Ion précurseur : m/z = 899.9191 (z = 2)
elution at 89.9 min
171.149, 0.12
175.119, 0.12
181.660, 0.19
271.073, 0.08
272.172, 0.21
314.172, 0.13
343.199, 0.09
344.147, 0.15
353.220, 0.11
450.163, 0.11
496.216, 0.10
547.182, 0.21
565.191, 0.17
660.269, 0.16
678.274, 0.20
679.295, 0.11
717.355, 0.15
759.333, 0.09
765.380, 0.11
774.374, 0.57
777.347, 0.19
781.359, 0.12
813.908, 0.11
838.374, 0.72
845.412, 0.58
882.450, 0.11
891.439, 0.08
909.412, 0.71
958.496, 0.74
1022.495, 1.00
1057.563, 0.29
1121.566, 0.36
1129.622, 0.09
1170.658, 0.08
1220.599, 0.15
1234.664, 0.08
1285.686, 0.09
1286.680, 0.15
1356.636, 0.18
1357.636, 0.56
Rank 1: SGW[+3.9949]DDLVLAGGVESM[+15.9949]SR
Match confidence: 85%
Formula: C74H119N21O29S | Bond coverage: 9 of 16 | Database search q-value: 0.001 | From protein: Putative acyltransferase Rv0859 (fadA, O53871)
What each peak is:
1022.495 → y10+
958.496 → y10-CH4SO+
838.374 → y8+
909.412 → y9+
845.412 → y9-CH4SO+
774.374 → y8-CH4SO+
1121.566 → y11+
1057.563 → y11-CH4SO+
547.182 → b5-H2O+
678.274 → b6+
777.347 → b7+
565.191 → b5+
660.269 → b6-H2O+
717.355 → y7-CH4SO+
344.147 → int(DDL)
175.119 → y1+
781.359 → y7+
450.163 → b4+
496.216 → y4+
1285.686 → y13-CH4SO+
759.333 → b7-H2O+
1170.658 → y12-CH4SO+

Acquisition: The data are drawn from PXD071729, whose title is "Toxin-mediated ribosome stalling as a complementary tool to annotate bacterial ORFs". The biological material was derived from Mycobacterium tuberculosis H37Rv. Proteins were cut into peptides with trypsin. The experiment used Orbitrap Eclipse as its mass spectrometer.